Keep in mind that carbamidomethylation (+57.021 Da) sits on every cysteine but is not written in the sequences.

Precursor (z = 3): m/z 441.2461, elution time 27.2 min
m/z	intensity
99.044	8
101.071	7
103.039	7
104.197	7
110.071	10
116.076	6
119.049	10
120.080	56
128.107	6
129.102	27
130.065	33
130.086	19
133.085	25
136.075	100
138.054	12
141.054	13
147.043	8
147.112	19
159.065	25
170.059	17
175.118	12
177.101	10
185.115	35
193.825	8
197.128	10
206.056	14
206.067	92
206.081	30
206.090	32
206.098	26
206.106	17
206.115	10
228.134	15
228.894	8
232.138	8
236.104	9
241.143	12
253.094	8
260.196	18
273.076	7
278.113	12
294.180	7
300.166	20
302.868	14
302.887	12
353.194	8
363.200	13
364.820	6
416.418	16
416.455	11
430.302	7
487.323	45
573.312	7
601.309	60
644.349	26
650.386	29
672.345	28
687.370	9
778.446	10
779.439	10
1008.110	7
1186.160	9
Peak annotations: 147.112 [y1 +K] | 260.196 [y2 +L] | 430.302 [y4 +GL] | 487.323 [y5 +G] | 650.386 [y6 +Y] | 778.446 [y8 +GA] | 300.166 [b2 +[Acetyl]-RT] | 601.309 [b5 +PFG] | 672.345 [b6 +A] | 129.102 [y1-H2O] | 130.086 [y1-NH3] | 573.312 [a5] | 644.349 [a6] | 228.134 [internal GGL] | 278.113 [internal YGG] | 120.080 [imm(F)] | 136.075 [imm(Y)]
Candidates:
#1 [Acetyl]-RTPFGAYGGLLK [85%]
Modifications: acetylation on the N-terminus; Elemental formula: C62H96N16O16; Calculated monoisotopic mass: 1320.7190 Da; Matched intensity: 43%; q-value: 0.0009; Protein match: 3-ketoacyl-CoA thiolase, mitochondrial (Acaa2, Q8BWT1); Protein's organism: Mus musculus; Observed mass: 1320.716 Da; Residues the ladder does not order: R1-T2, P3-F4, G9-L10

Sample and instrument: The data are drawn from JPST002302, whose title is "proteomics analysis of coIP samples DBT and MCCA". The sample was prepared from Mus musculus. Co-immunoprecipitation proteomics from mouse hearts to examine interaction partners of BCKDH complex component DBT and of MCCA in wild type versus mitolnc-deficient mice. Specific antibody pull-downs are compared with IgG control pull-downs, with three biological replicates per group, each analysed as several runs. Sample conditions: genotype: wild type; treatment: anti-MCCA antibody pull-down. The digest was prepared with trypsin. For these measurements the instrument was Q Exactive and fragmentation was done by HCD.